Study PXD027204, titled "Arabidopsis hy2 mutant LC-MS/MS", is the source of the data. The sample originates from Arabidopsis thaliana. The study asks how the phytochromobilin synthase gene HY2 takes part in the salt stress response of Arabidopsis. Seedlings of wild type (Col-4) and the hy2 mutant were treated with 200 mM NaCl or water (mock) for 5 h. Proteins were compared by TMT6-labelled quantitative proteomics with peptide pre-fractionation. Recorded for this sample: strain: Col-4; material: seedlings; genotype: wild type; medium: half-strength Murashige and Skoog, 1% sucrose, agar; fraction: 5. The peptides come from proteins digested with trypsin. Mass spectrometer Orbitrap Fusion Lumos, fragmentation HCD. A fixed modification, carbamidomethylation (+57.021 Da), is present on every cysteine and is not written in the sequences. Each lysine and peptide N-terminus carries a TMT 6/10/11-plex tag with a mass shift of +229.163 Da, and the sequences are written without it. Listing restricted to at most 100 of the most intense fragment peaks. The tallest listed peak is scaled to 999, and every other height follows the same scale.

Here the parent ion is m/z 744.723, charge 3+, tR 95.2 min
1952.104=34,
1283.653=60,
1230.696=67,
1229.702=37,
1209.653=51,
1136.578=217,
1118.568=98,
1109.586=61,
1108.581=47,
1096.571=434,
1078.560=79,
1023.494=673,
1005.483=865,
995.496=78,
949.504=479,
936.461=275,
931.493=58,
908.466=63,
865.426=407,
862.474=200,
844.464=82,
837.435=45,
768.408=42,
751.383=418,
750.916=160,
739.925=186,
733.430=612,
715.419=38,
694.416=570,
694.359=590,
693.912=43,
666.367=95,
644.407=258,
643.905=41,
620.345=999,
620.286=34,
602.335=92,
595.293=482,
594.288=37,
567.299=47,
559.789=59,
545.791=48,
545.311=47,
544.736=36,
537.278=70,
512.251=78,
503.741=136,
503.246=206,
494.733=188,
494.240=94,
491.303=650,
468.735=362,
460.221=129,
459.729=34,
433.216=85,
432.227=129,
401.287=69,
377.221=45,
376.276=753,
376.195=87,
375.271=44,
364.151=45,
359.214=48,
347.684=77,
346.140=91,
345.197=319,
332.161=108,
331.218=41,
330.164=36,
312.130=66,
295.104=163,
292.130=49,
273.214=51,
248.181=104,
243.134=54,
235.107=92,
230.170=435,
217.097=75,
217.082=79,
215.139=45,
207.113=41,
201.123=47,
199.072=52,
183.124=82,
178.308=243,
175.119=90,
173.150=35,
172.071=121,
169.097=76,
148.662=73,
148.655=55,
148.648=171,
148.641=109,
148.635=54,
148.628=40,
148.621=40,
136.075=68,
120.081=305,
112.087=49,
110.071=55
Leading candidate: N[+0.9840]SYVGNASIFSELEDK (confidence 0.99)
Modified residues: deamidation on N1 | Matched intensity: 68% | Neutral mass: 2231.147 Da | Residues whose order the peaks leave open: none
Interpreted peaks:
120.081,imm. F
136.075,imm. Y
172.071,internal GN
199.072,internal SE-18
201.123,internal SI
207.113,internal FS-28
215.139,internal EL-28
217.082,internal SE
217.097,internal FS-18
230.170,whole tag
235.107,internal FS
243.134,internal EL
330.164,internal SEL
345.197,b1
346.140,internal FSE-18
364.151,internal FSE
376.276,y1
432.227,b2
491.303,y2
567.299,a3
595.293,b3
602.335,y3-18
620.345,y3
666.367,a4
694.359,b4
715.419,y4-18
733.430,y4
751.383,b5
837.435,a6
844.464,y5-18
862.474,y5
865.426,b6
908.466,a7
931.493,y6-18
936.461,b7
949.504,y6
995.496,a8
1005.483,b8-18
1023.494,b8
1078.560,y7-18
1096.571,y7
1108.581,a9
1109.586,a9 iso1
1118.568,b9-18
1136.578,b9
1209.653,y8
1283.653,b10